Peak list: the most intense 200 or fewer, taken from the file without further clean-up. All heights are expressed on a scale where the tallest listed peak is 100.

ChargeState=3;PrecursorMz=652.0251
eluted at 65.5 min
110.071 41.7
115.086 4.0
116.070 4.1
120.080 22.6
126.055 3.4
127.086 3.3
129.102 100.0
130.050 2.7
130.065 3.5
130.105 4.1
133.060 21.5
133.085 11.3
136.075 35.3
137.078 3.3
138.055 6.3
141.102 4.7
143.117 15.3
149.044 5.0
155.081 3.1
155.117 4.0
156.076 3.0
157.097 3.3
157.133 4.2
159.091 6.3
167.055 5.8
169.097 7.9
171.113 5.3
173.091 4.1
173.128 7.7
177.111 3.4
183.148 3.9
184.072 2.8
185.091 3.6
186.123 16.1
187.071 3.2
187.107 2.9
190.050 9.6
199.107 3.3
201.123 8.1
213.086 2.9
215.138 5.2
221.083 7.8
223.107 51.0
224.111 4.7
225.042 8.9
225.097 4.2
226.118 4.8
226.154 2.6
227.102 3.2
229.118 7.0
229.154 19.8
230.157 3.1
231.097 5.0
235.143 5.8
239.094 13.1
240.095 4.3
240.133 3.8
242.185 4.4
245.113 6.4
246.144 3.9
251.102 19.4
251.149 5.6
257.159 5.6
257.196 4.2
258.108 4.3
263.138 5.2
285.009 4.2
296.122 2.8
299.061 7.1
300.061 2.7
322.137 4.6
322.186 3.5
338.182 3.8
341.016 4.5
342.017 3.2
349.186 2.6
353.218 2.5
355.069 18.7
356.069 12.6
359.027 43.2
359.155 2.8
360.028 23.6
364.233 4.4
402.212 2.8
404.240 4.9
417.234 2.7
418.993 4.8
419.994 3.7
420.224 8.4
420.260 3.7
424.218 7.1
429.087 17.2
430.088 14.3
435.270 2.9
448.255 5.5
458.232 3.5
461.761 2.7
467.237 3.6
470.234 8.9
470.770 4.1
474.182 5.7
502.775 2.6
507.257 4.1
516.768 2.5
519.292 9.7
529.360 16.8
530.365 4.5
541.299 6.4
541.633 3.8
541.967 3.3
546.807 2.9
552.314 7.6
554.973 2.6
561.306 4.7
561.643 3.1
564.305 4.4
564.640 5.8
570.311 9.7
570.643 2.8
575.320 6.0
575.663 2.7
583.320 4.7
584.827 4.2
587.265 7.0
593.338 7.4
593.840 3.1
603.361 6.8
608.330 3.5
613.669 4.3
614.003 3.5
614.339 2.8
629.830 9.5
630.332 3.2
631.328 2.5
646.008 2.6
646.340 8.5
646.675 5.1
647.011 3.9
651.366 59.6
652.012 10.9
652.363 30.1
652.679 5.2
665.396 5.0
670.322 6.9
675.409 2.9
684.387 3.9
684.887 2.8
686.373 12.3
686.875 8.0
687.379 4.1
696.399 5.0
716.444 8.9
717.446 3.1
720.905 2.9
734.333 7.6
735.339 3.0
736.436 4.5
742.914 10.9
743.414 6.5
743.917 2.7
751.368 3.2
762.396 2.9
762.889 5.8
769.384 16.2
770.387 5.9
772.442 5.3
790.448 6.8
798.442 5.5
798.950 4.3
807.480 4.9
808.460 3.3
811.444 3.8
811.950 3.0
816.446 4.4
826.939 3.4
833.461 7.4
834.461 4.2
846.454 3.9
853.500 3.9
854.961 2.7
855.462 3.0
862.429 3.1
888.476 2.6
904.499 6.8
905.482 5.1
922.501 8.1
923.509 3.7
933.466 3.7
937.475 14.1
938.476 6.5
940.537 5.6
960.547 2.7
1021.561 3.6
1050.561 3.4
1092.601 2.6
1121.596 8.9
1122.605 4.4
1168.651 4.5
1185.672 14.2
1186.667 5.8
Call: SYAGKYVPAIAHLIHSLN
Match confidence: secure, 99%
Other candidates: none in contention
PTMs: none; Precursor error: +3.2 ppm; Share of listed intensity explained: 33%; Bond coverage: 14 of 17; Neutral mass: 1953.053 Da; Order not shown by the fragments: S1-Y2, G4-K5, P8-A9
Interpreted peaks: 110.07 immonium H, 133.06 y1, 136.08 immonium Y, 137.08 immonium Y iso1, 223.11 a2, 224.11 a2 iso1, 229.12 y2-NH3, 246.14 y2, 251.10 b2, 257.16 internal AGK, 322.14 b3, 322.19 internal IAH, 338.18 internal IHS, 349.19 internal GKY, 353.22 internal PAIA, 364.23 internal HLI, 417.23 y7^2, 420.22 internal YAGK, 435.27 internal IAHL, 448.26 internal GKYV, 470.23 y4, 507.26 b5, 561.31 b11^2, 583.32 y5, 584.83 y11-NH3^2, 593.34 y11^2, 593.84 y11^2 iso1, 603.36 internal PAIAHL, 629.83 b12^2, 630.33 b12^2 iso1, 646.34 parent-NH3^3, 646.68 parent-NH3^3 iso1, 647.01 parent-NH3^3 iso2, 670.32 b6, 686.37 b13^2, 686.88 b13^2 iso1, 687.38 b13^2 iso2, 696.40 y6, 742.91 b14^2, 743.41 b14^2 iso1, 743.92 b14^2 iso2, 751.37 b7-H2O, 769.38 b7, 770.39 b7 iso1, 811.44 b15^2, 811.95 b15^2 iso1, 833.46 y7, 834.46 y7 iso1, 846.45 b16-NH3^2, 854.96 b16^2, 855.46 b16^2 iso1, 904.50 y8, 937.48 b9, 938.48 b9 iso1, 1050.56 b10, 1121.60 b11, 1122.61 b11 iso1, 1168.65 y11-NH3, 1185.67 y11, 1186.67 y11 iso1

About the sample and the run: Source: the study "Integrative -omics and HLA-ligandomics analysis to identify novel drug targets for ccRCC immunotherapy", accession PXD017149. Source organism: Homo sapiens. The sample: material: tumor tissue; clinical group: clear cell renal cell carcinoma; extract: HLA class II peptides (Tü39 and L243 immunoprecipitation). No digest: the peptides were measured without adding a protease. Run on LTQ Orbitrap, fragmented with HCD.